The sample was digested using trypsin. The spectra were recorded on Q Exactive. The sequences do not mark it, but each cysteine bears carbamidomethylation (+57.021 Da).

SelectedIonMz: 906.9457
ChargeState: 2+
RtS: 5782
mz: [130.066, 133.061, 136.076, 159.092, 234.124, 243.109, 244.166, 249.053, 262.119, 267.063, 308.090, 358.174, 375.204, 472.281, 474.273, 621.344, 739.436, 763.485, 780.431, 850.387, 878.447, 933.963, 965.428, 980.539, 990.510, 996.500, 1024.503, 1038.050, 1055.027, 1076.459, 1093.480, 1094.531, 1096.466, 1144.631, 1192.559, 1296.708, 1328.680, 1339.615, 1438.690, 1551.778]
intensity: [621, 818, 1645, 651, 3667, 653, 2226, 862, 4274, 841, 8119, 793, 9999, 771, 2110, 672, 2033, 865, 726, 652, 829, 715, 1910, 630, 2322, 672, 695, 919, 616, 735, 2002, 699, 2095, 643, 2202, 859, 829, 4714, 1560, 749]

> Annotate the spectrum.
y2: 244.17
y7: 850.39
y8: 965.43
y9: 1093.48
y10: 1192.56
y11: 1339.62
y12: 1438.69
y13: 1551.78
b2: 262.12
b3: 375.20
b4: 474.27
b5: 621.34
y9-NH3: 1076.46
b3-NH3: 358.17
a2: 234.12
imm. Y: 136.08

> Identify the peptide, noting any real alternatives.
NFLVFVQDYNVDDPK
Confidence in the match: confident

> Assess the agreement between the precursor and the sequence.
Calculated m/z: 906.9438; error: +2.1 ppm.

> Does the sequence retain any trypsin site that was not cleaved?
It has none.

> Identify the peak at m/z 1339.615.
The ion y11 gives the peak at m/z 1339.615; it corresponds to the last 11 residues (FVQDYNVDDPK), charge 1+.